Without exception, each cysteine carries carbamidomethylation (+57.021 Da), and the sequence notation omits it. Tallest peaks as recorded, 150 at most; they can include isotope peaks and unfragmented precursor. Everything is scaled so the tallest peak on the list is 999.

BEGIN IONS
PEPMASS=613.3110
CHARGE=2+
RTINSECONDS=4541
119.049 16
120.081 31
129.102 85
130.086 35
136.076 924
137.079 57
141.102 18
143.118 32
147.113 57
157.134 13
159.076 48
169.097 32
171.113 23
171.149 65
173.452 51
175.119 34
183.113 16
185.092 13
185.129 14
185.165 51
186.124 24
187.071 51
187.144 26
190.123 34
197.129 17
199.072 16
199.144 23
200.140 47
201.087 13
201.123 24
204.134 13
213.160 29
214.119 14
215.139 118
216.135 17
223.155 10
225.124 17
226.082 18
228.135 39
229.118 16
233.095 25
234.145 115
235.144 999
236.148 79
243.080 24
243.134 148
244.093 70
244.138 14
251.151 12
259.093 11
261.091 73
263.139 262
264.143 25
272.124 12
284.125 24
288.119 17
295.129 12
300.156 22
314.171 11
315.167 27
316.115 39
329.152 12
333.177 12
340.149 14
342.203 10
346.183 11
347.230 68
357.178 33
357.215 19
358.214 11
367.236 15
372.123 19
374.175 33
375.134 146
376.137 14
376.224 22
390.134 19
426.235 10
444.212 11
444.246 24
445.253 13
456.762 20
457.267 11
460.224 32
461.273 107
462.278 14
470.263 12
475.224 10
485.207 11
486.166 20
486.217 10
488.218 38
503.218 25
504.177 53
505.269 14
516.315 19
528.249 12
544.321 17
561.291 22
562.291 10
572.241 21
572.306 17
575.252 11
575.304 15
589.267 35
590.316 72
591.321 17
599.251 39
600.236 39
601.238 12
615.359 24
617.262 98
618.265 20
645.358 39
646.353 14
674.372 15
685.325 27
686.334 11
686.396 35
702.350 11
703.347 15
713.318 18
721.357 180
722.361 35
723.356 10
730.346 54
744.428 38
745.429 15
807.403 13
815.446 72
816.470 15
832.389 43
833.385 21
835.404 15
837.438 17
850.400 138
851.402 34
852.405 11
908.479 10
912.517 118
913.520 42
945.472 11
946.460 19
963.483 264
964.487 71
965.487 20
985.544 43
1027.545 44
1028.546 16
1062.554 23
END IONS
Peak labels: a2 at 235.14 | immonium Y at 136.08 | y8 at 963.48 | b2 at 263.14 | y6 at 721.36 | int LE at 243.13 | int MEN at 375.13 | y7 at 850.40 | int LE-28 at 215.14 | y2 at 234.15 | y4 at 461.27 | y1-18 at 129.10 | a2 M+1 at 236.15 | int EM at 261.09 | y5 at 590.32 | y8 M+1 at 964.49 | int EN at 244.09 | y3 at 347.23 | immonium Y M+1 at 137.08 | y1 at 147.11 | int EMEN at 504.18 | int VL-28 at 185.17 | int NI-28 at 200.14 | y7-18 at 832.39 | int NI at 228.14 | int MENI at 488.22 | y6 M+1 at 722.36 | y1-17 at 130.09 | y7 M+1 at 851.40 | int ENI at 357.18 | int LEM at 374.18 | int VL at 213.16 | int NIS at 315.17 | int EM-28 at 233.10 | int LEME at 503.22 | b2 M+1 at 264.14 | y4-17 at 444.25 | int IS at 201.12 | int EM-18 at 243.08 | y9 at 1062.55 | b3 at 376.22 | y7-18 M+1 at 833.39 | y8 M+2 at 965.49 | int EME at 390.13 | int EME-18 at 372.12 | y8-17 at 946.46 | int EN-18 at 226.08 | y2-18 at 216.14 | int LE-18 at 225.12 | y5-18 at 572.31 | y5 M+1 at 591.32 | int IS-18 at 183.11 | y6-18 at 703.35 | int LE M+1 at 244.14 | b4 at 505.27 | y4 M+1 at 462.28 | int MEN M+1 at 376.14 | y4-17 M+1 at 445.25 | int ENIS at 444.21 | y8-18 at 945.47 | y7 M+2 at 852.41 | int VLE at 342.20
Putative peptide: YVLEMENISK - confident, 99%
Chemical formula: C54H88N12O18S; Calculated mass: 1224.6060 Da; Intensity explained: 70%; Cleavages seen: 9 of 9; Protein's organism: Fusobacterium nucleatum; Neutral mass: 1224.607 Da
Apparently also in the isolation window: VVDPAVEIVER/2 at m/z 613.34, with y1 at 175.12 | b2 at 199.14 | b3 at 314.17 | y4 at 516.32 | y5 at 645.36 | y6 at 744.43 | y8 at 912.52 | y9 at 1027.55

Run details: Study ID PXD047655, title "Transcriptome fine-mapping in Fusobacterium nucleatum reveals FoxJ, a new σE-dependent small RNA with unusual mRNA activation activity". Sample from Fusobacterium nucleatum subsp. nucleatum ATCC 23726. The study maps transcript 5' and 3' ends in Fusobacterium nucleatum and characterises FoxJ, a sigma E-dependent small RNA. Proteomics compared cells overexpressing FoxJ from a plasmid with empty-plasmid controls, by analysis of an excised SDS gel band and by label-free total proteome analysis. Sample details: strain: ATCC 23726; material: cells; genome: NZ_CP028109.1. The peptides come from proteins digested with trypsin. Setup: Orbitrap Fusion, HCD.